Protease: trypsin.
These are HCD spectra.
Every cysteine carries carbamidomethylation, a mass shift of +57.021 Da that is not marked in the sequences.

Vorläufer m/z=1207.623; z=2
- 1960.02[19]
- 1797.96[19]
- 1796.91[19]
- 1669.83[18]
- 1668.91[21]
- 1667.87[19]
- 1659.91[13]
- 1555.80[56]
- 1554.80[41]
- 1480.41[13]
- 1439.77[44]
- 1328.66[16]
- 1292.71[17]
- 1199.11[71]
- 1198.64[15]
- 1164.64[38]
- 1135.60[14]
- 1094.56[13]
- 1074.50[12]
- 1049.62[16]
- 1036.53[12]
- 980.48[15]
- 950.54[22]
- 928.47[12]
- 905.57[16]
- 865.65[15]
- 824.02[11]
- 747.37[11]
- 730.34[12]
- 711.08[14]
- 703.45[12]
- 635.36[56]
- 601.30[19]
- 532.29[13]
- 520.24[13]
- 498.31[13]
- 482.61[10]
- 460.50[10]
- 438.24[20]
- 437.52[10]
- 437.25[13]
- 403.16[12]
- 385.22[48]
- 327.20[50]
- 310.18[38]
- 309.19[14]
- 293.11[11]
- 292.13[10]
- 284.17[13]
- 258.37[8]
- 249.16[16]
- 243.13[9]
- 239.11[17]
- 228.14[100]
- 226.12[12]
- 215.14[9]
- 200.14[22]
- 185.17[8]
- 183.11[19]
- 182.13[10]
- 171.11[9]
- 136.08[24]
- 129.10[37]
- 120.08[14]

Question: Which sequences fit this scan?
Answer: QVVQYEIDFQDVTTLHITHK
Conf.: 99%

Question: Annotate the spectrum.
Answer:
ion	m/z
y2	284.17
y3	385.22
y4	498.31
y5	635.36
y8	950.54
y9	1049.62
y10	1164.64
y11	1292.71
y12	1439.77
y13	1554.80
y14	1667.87
y15	1796.91
y16^2	980.48
b2	228.14
b3	327.20
b6	747.37
y1-H2O	129.10
b3-H2O	309.19
b3-NH3	310.18
b4-H2O	437.25
b4-NH3	438.24
b5-NH3	601.30
b6-NH3	730.34
a2	200.14
precursor-H2O^2	1198.64
precursor-NH3^2	1199.11
internal TL	215.14
internal TH	239.11
internal EI	243.13
internal YE	293.11
internal VQYE	520.24
imm(F)	120.08
imm(Y)	136.08
y13 isotope	1555.80

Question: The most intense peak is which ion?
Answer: The signal at m/z 228.14 is annotated b2: the first 2 residues (QV), charge 1+.

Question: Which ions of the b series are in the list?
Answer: b2, b3 and b6.

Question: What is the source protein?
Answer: Protein FAM187B (FAM187B, Q17R55), residues 102 to 121.

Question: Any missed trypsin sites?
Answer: No missed cleavages.